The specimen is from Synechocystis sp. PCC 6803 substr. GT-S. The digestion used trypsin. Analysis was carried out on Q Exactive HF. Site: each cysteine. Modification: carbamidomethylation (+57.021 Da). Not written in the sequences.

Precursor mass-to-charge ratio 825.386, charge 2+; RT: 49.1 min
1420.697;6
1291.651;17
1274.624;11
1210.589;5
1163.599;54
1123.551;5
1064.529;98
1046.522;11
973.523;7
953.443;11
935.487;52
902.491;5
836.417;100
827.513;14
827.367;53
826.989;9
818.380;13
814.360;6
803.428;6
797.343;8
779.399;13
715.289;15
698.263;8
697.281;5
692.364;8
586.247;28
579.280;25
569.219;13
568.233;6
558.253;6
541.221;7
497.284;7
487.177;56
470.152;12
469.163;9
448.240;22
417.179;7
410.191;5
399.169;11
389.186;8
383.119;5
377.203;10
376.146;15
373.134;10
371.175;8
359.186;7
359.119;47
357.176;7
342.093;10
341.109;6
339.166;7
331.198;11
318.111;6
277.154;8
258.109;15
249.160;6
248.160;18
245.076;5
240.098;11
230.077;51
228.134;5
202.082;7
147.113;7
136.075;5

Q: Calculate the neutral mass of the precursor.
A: 1648.757 Da [(m/z − 1.00728) × 2].

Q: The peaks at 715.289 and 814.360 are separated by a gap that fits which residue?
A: The peaks are 99.071 apart, matching valine (V) with residue mass 99.068.

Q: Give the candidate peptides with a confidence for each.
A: NDEQVEVGSIMAETK
Estimated confidence: almost certain

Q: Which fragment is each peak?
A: y8 = 836.417; y10 = 1064.529; b4 = 487.177; y11 = 1163.599; y9 = 935.487; b2 = 230.077; b3 = 359.119; b5 = 586.247; y5 = 579.280; y4 = 448.240; y2 = 248.160; y12 = 1291.651; b6 = 715.289; int EQ = 258.109; y7 = 779.399; b5-NH3 = 569.219; b4-NH3 = 470.152; y10-H2O = 1046.522; int EQ-H2O = 240.098; y12-NH3 = 1274.624; y3 = 377.203; b3-NH3 = 342.093; int DEQ = 373.134; b4-H2O = 469.163; y6 = 692.364; int GSIM = 389.186; b6-NH3 = 698.263; y1 = 147.113; a2 = 202.082; int EQV-H2O = 339.166; int EQV = 357.176; a5 = 558.253; b7 = 814.360; b5-H2O = 568.233; b3-H2O = 341.109; y13 = 1420.697; int QV = 228.134; int DE = 245.076; b6-H2O = 697.281

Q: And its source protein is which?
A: DNA-directed RNA polymerase subunit beta' (rpoC2, P73334), residues 493 to 507.

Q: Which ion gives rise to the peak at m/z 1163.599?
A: Peak m/z 1163.599 -> y11: the last 11 residues (VEVGSIMAETK), charge 1+.

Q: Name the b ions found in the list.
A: b2, b3, b4, b5, b6 and b7.

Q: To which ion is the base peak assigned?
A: The peak at m/z 836.417 is the ion y8, which here means the last 8 residues (GSIMAETK), charge 1+.